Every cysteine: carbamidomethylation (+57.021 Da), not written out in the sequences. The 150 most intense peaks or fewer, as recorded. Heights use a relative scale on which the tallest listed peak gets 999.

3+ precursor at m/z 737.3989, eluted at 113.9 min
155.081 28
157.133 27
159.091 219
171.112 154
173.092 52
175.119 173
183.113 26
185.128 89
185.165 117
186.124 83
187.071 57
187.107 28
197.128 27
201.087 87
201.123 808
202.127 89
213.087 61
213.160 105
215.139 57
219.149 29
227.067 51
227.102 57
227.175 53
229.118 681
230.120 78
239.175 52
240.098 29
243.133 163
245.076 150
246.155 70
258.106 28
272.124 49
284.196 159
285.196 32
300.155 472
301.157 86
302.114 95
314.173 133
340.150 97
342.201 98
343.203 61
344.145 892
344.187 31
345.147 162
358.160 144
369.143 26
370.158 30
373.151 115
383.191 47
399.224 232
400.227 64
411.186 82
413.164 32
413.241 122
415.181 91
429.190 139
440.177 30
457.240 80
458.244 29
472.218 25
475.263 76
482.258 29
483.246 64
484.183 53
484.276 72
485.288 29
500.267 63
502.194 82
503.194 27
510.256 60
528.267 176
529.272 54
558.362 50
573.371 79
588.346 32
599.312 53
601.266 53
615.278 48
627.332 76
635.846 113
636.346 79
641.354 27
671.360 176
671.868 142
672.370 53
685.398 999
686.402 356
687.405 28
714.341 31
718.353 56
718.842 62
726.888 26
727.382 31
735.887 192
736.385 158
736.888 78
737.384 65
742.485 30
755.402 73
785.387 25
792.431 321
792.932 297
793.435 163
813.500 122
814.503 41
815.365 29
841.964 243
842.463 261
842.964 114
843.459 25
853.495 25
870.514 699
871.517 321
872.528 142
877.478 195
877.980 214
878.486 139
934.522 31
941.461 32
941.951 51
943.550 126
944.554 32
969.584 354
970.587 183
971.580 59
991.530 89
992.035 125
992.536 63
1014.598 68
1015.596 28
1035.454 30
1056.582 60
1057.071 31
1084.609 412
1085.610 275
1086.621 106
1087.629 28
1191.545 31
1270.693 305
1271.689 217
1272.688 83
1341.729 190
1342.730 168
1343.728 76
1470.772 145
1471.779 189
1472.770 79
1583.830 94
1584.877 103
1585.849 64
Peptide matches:
1. VEDLAVIEAWDVGKPLTQAR (prob. 99%)
Molecular formula: C99H160N26O31
Monoisotopic mass: 2209.1743 Da
Cleavages seen: 17 of 19
From protein: Aldehyde dehydrogenase family protein (SPO0097, Q5LWQ0)
Taxon: Ruegeria pomeroyi
Residues the ladder does not order: V1-E2, T17-Q18
Marked peaks: y_1 (175.119), y_2 (246.155), y_4 (475.263), y_5 (588.346), y_6 (685.398), y_7 (813.500), y_8 (870.514), y_9 (969.584), y_9²⁺ (485.288), y_10 (1084.609), y_11 (1270.693), y_11²⁺ (635.846), y_12 (1341.729), y_12²⁺ (671.360), y_13 (1470.772), y_14 (1583.830), y_14²⁺ (792.431), y_15²⁺ (841.964), y_16²⁺ (877.478), y_18²⁺ (991.530), b_2 (229.118), b_3 (344.145), b_5 (528.267), b_6 (627.332), y_8-NH3 (853.495), y_13-H2O²⁺ (726.888), y_13-NH3²⁺ (727.382), b_5-H2O (510.256), a_2 (201.123), a_5 (500.267), int(LA-CO) (157.133), int(AV) (171.112), int(EA-CO) (173.092), int(LA) (185.128), int(VI-CO) (185.165), int(GK) (186.124), int(LT-H2O) (197.128), int(EA) (201.087), int(VI) (213.160), int(LT) (215.139), int(ED-H2O) (227.067), int(IE) (243.133), int(ED) (245.076), int(DVG) (272.124), int(LAV) (284.196), int(DLA) (300.155), int(WD) (302.114), int(IEA) (314.173), int(EDL-H2O) (340.150), int(VIE) (342.201), int(EDL) (358.160), int(AWD) (373.151), int(DLAV) (399.224), int(AVIE) (413.241), int(AWDV) (472.218), int(EAWD) (502.194), Imm-W (159.091), a_2 isotope (202.127), b_2 isotope (230.120), int(DLA) isotope (301.157), b_3 isotope (345.147), int(DLAV) isotope (400.227), int(EAWD) isotope (503.194), b_5 isotope (529.272), y_11²⁺ isotope (636.346), y_12²⁺ isotope (671.868), y_12²⁺ 2nd isotope (672.370), y_6 isotope (686.402), y_6 2nd isotope (687.405), y_14²⁺ isotope (792.932), y_14²⁺ 2nd isotope (793.435), y_7 isotope (814.503), y_15²⁺ isotope (842.463), y_15²⁺ 2nd isotope (842.964), y_15²⁺ 3rd isotope (843.459), y_16²⁺ isotope (877.980), y_16²⁺ 2nd isotope (878.486), y_9 isotope (970.587), y_18²⁺ isotope (992.035), y_18²⁺ 2nd isotope (992.536), y_10 isotope (1085.610), y_10 2nd isotope (1086.621), y_10 3rd isotope (1087.629), y_11 isotope (1271.689), y_11 2nd isotope (1272.688), y_12 isotope (1342.730), y_12 2nd isotope (1343.728), y_13 isotope (1471.779), y_13 2nd isotope (1472.770)
Likely co-fragmented peptide: EGAEAAAEALGALGIK [z=2] - b_2 (187.071), b_3 (258.106), y_6 (558.362), y_8 (742.485), y_9 (871.517)

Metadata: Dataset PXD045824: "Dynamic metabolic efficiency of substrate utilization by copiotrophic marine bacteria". The study covers Alteromonas macleodii and Ruegeria pomeroyi DSS-3. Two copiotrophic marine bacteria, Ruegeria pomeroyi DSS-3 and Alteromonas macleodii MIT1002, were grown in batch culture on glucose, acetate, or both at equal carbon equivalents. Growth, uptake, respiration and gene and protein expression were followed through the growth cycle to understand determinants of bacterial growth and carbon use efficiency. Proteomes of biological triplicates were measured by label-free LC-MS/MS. Sample details: strain: DSS-3; material: cells; medium: acetate. The enzyme used for digestion was trypsin. Acquisition was done on Orbitrap Fusion.